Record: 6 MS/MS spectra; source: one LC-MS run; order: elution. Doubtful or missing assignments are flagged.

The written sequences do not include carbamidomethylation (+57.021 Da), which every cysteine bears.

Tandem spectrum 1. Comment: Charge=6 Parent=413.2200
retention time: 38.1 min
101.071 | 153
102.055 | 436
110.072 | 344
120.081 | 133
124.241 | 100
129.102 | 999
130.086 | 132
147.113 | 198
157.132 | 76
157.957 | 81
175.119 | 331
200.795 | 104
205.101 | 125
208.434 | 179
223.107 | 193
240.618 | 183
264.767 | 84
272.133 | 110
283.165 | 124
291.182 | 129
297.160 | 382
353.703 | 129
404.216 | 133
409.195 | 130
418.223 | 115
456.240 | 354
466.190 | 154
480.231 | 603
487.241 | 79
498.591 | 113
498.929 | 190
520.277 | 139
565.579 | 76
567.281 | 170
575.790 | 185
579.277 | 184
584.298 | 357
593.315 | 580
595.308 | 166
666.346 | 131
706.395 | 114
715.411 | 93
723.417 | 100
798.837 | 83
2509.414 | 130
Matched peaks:
y4: 480.231
y5: 593.315
E immonium: 102.055
y5²⁺: 297.160
H immonium: 110.072
y1: 175.119
y4²⁺: 240.618
Q immonium: 101.071
F immonium: 120.081
y6²⁺: 353.703
y6: 706.395
Best match: HVINSAAAQMEDKKPFILSSMR at M+1 (prob. 55%)
Measured neutral mass: 2473.276 Da (M+1 peak)

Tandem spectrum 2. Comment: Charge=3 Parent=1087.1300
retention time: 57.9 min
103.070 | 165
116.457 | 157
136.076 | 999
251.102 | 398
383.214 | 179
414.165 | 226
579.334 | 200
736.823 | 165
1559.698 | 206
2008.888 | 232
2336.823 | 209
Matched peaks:
Y immonium: 136.076
b2: 251.102
b3: 414.165
y5: 579.334
y3: 383.214
y13²⁺: 736.823
Best match: SYYYPVCGDGVQYFSPCFAGCSNPVAHR at M+1 (prob. 50%); else SYYYPVCGDGVQ(deam)YFSPCFAGCSNPVAHR (prob. 10%)
The 1 Da shift has two readings: isotope or deamidation.
Measured neutral mass: 3258.368 Da (M+1 peak)

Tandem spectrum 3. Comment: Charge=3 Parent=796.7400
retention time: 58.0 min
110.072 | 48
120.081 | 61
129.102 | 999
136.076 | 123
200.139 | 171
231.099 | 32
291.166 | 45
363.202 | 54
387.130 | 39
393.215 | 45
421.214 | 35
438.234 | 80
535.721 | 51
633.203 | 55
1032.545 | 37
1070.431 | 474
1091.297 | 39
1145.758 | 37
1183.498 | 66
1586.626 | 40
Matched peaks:
y1-H2O: 129.102
y9: 1070.431
b2: 200.139
Y immonium: 136.076
y4: 438.234
F immonium: 120.081
int(PCEMD): 633.203
b3: 363.202
y9²⁺: 535.721
y3: 291.166
int(KYT): 393.215
int(PCE): 387.130
int(TE): 231.099
Best match: AKYTGVLTELKLPCEMDFSGK at M+1 (prob. 90%)
Chemical formula: C106H171N25O33S2; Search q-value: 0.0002; Source protein: Glycine dehydrogenase (decarboxylating), mitochondrial (GLDC, P23378); Species: Homo sapiens; Measured neutral mass: 2387.198 Da (M+1 peak)

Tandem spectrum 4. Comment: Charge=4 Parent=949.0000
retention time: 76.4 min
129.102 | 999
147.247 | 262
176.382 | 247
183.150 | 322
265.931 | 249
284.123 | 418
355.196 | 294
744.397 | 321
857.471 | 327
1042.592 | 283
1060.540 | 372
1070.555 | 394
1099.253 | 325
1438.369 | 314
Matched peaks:
int(PAD): 284.123
b10: 1070.555
y19²⁺: 1060.540
y8: 857.471
y29³⁺: 1099.253
a2: 183.150
y7: 744.397
y10: 1042.592
Best match: LPADVSPINYSLCLKPDLLDFTFEGKLEAAAQVR at M+2 (prob. 50%); else LPADVSPIN(deam)YSLCLKPDLLDFTFEGKLEAAAQVR at M+1 (prob. 10%)
The 1 Da shift has two readings: isotope or deamidation.
Measured neutral mass: 3791.971 Da (M+2 peak)

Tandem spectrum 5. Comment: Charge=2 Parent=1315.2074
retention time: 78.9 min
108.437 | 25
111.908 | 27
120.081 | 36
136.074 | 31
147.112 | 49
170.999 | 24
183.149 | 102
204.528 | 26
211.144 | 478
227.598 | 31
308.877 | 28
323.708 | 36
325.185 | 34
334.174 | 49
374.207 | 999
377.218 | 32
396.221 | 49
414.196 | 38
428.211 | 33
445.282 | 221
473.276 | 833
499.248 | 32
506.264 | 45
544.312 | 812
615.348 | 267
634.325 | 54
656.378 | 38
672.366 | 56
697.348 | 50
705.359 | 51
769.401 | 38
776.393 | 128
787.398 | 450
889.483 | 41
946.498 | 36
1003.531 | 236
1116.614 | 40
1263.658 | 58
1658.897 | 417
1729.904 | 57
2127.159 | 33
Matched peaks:
b3: 374.207
b4: 473.276
b5: 544.312
b2: 211.144
b8: 787.398
y16: 1658.897
b6: 615.348
y10: 1003.531
a4: 445.282
y7: 776.393
a2: 183.149
y12: 1263.658
y17: 1729.904
b7: 672.366
y5: 634.325
y6: 705.359
int(AYV): 334.174
int(APIN): 396.221
y1: 147.112
y4: 506.264
y8: 889.483
y11: 1116.614
b8-H2O: 769.401
int(PINAFI): 656.378
y9: 946.498
F immonium: 120.081
int(PIN): 325.185
int(AQEV): 428.211
y3: 377.218
Y immonium: 136.074
Best match: (+26)-LAYVAAGDLAPINAFIGGLAAQEVMK (prob. 90%)
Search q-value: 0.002; Source protein: Ubiquitin-like modifier-activating enzyme 1 (UBA1, P22314); Species: Homo sapiens; Measured neutral mass: 2628.400 Da

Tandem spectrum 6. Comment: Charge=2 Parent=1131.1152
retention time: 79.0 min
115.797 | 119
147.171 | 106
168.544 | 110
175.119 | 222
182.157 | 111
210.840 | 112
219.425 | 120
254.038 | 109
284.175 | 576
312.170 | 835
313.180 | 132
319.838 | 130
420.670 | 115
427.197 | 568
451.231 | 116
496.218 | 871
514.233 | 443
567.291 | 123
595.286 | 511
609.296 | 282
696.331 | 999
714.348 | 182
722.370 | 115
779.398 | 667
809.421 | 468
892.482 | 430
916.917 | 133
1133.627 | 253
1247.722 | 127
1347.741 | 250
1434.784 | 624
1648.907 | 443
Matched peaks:
b6-H2O: 696.331
b4-H2O: 496.218
b2: 312.170
y7: 779.398
y13: 1434.784
a2: 284.175
b3: 427.197
b5-H2O: 595.286
b7-H2O: 809.421
b4: 514.233
y15: 1648.907
y8: 892.482
y5: 609.296
y10: 1133.627
y12: 1347.741
y1: 175.119
b6: 714.348
y3: 451.231
y6: 722.370
Best match: (+26)-VWDSVTLSTLQIIGLGTFER (prob. 90%)
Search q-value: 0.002; Source protein: Echinoderm microtubule-associated protein-like 4 (EML4, Q9HC35); Species: Homo sapiens; Measured neutral mass: 2260.216 Da

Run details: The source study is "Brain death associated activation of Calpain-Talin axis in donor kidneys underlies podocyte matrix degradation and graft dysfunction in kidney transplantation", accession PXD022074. The sample was obtained from Homo sapiens. Sample details: run type: fraction series; material: kidney cortex biopsy, pooled; fraction: gel slice 07. Protease for the digest: trypsin. The spectra were recorded on Q Exactive HF.